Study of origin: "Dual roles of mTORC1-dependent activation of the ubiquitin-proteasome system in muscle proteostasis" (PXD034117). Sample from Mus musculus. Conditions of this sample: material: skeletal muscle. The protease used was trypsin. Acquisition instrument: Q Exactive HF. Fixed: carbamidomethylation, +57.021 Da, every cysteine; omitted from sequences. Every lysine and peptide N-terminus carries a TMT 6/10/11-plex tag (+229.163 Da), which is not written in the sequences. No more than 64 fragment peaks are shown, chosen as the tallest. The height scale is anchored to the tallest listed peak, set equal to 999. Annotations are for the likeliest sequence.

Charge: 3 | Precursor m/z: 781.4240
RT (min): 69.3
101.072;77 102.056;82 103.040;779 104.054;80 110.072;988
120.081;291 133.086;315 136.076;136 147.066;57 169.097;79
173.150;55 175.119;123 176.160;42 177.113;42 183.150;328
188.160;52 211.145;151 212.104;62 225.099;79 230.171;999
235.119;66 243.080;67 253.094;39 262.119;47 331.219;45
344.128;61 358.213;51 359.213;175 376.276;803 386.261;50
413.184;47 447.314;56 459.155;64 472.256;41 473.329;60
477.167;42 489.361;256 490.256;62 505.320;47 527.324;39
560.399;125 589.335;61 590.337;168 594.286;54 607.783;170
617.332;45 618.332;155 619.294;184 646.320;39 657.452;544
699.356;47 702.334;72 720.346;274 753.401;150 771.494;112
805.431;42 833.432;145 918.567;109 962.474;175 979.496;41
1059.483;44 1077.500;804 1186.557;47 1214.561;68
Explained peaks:
376.28: y1+
489.36: y2+
560.40: y3+
657.45: y4+
771.49: y5+
918.57: y6+
359.21: b1+
490.26: b2+
619.29: b3+
720.35: b4+
833.43: b5+
962.47: b6+
1077.50: b7+
1214.56: b8+
607.78: b8++
702.33: b4-H2O+
1059.48: b7-H2O+
331.22: a1+
805.43: a5+
169.10: int. PA
183.15: int. PI-CO
211.15: int. PI
212.10: int. NP
225.10: int. DH-CO
235.12: int. HP
253.09: int. DH
262.12: int. FN
358.21: int. PIF
472.26: int. PIFN
102.06: E immonium
104.05: M immonium
110.07: H immonium
120.08: F immonium
230.17: tag ion
Likeliest peptide: EMETLEDHPIFNPAIK
Probability correct: 99%
Mods: only the fixed ones; Elemental formula: C100[13C]8H170N22[15N]2O31S; Mass error: +4.6 ppm; Intensity explained: 72%; Bond coverage: 14 of 15; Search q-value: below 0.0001; Source protein: ATP-dependent RNA helicase DHX29 (Dhx29, Q6PGC1); Residues: 301-316; Taxon: Mus musculus